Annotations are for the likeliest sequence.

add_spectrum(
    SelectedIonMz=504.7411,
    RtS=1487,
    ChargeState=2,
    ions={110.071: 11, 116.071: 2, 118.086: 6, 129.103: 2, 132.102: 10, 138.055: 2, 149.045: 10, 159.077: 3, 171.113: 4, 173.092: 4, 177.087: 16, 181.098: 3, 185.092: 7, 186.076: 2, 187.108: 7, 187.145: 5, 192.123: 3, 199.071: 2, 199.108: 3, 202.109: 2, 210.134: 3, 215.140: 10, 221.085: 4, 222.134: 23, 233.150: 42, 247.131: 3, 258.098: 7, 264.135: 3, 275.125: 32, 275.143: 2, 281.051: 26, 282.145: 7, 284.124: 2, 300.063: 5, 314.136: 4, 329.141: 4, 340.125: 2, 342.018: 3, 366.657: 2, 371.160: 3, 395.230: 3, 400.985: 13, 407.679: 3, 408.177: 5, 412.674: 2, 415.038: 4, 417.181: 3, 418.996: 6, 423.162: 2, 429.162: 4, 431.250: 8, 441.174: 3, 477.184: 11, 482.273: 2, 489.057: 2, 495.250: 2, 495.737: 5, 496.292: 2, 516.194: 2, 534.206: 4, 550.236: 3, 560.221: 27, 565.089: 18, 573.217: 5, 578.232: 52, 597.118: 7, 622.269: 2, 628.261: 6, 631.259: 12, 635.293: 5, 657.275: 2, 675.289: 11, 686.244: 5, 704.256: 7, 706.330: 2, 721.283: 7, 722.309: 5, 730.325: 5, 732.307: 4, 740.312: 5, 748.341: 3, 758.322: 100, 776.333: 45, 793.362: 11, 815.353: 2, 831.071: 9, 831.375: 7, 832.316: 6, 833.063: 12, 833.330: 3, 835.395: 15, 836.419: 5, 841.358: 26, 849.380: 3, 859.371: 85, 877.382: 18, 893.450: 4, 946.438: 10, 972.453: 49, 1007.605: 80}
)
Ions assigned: 132.102 y(1), 233.150 y(2), 431.250 y(4), 275.125 b(2), 477.184 b(4), 578.232 b(5), 675.289 b(6), 776.333 b(7), 877.382 b(8), 215.140 y(2)-H2O, 560.221 b(5)-H2O, 657.275 b(6)-H2O, 329.141 b(6)-H2O++, 758.322 b(7)-H2O, 859.371 b(8)-H2O, 247.131 a(2), 550.236 a(5), 748.341 a(7), 849.380 a(8), 495.737 p-H2O++, 171.113 int TP-CO, 181.098 int TP-H2O, 199.108 int TP, 314.136 int DTP, 340.125 int HSD, 441.174 int HSDT, 110.071 H immonium
Putative IDs:
#1 HHSDTPTTL (prob. 0.99)
Modifications: none
Error: +0.4 ppm
Matched intensity: 47%
Backbone bonds with an ion: 6 of 8
Protein match: Mucin-1 (MUC1, P15941)
Observed mass: 1007.468 Da
Stretches of unproven order: S3-D4

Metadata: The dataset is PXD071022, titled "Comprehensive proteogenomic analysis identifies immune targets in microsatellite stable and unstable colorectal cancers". Taxon: Homo sapiens. Enzyme: none (no digestion step). Spectrometer: Orbitrap Ascend.